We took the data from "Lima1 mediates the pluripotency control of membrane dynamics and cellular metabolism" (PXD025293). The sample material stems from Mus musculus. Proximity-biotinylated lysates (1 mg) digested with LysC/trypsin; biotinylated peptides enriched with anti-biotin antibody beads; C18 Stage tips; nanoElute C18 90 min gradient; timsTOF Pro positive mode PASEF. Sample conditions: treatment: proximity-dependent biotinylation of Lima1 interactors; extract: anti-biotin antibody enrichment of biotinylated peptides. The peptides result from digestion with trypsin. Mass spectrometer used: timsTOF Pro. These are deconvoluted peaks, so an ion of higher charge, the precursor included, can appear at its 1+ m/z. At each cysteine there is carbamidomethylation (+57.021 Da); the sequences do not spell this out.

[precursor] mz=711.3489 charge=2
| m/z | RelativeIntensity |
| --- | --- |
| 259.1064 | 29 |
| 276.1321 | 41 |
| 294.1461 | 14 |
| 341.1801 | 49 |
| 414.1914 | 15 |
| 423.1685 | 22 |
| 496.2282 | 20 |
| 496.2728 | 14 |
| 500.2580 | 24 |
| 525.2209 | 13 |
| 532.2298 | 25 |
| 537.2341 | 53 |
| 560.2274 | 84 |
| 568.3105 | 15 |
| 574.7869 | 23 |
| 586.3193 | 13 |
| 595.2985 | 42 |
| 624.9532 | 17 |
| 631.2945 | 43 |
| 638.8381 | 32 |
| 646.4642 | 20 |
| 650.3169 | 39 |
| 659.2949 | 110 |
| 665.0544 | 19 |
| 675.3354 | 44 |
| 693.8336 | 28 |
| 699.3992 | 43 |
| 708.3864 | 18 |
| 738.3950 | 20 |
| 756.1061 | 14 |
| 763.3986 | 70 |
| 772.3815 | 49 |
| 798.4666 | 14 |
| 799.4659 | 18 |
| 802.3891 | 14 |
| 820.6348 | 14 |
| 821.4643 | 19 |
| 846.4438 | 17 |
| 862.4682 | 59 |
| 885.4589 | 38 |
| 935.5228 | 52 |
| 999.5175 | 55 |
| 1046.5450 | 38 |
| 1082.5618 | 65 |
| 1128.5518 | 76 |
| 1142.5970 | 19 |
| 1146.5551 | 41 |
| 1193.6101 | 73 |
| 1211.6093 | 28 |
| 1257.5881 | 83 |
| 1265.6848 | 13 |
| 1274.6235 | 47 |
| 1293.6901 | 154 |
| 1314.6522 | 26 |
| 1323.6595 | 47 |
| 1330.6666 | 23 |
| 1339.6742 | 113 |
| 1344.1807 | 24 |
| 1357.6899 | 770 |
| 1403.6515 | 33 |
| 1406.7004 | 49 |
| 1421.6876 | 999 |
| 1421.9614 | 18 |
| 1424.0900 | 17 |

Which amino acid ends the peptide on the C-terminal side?
That is lysine (K).

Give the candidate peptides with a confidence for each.
FQM[Oxidation]HVLLNEM[Oxidation]K
P(correct): 0.99

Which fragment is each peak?
y2 at 294.15; y4 at 537.23; y5 at 650.32; y6 at 763.40; y7 at 862.47; y9 at 1146.56; y10 at 1274.62; b2 at 276.13; b3 at 423.17; b4 at 560.23; b5 at 659.29; b6 at 772.38; b7 at 885.46; b8 at 999.52; b8^2 at 500.26; b9 at 1128.55; y5-64 at 586.32; y6-64 at 699.40; y7-64 at 798.47; y8-64 at 935.52; y9-64 at 1082.56; b2-17 at 259.11; b4-64 at 496.23; b5-64 at 595.30; b6-64 at 708.39; b7-64 at 821.46; b10-18 at 1257.59; a4 at 532.23; p at 1421.69

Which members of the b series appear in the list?
b2, b3, b4, b5, b6, b7, b8 and b9.